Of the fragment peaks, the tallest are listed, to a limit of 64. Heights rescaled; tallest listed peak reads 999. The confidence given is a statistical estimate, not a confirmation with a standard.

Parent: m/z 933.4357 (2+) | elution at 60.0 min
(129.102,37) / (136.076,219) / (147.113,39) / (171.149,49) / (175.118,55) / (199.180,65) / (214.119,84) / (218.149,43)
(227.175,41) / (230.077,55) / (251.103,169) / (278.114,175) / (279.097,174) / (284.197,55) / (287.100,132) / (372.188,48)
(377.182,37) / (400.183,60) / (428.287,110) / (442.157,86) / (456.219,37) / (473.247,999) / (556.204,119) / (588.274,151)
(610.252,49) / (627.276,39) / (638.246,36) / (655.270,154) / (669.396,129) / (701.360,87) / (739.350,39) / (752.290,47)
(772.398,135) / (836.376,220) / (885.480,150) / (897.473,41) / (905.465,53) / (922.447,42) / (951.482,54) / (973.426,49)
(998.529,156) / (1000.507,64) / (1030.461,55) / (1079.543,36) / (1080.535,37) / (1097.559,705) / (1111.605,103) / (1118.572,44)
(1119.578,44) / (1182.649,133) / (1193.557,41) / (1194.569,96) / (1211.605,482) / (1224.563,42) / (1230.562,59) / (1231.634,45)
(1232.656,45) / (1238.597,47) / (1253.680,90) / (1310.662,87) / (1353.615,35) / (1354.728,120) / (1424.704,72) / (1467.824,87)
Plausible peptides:
1. DYYNVNPDLAIDPSNR 99%
Chemical formula: C81H120N22O29
Mass error: -1.2 ppm
Share of listed intensity explained: 64%
Neutral mass: 1864.857 Da
Annotated peaks:
- y_4+, 473.247
- y_10+, 1097.559
- y_11+, 1211.605
- imm(Y), 136.076
- int YN, 278.114
- b_2+, 279.097
- a_2+, 251.103
- b_5+, 655.270
- y_5+, 588.274
- y_8+, 885.480
- y_7+, 772.398
- b_4+, 556.204
- y_11-NH3+, 1194.569
- y_6+, 701.360
- y_12+, 1310.662
- b_3+, 442.157
- int NV, 214.119
- y_13+, 1424.704
- y_9+, 1000.507
- y_1+, 175.118
- b_6-NH3+, 752.290
- a_5+, 627.276
- int YNV, 377.182
- y_4-NH3+, 456.219
- y_10-NH3+, 1080.535
- b_5-NH3+, 638.246
- y_10-H2O+, 1079.543

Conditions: Sample organism: Maribacter sp. MAR_2009_72. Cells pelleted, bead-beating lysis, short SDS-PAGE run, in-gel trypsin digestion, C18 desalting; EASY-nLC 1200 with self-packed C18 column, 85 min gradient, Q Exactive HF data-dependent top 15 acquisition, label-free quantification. Sample details: strain: MAR_2009_72 (DSM 29384); material: cells; medium: HaHa_100V with 0.3 g/L casamino acids; treatment: galactose; dose: 2 g/L; time: harvest at OD600 0.25. Digestion of the proteins employed trypsin. Run on Q Exactive HF, fragmented with HCD.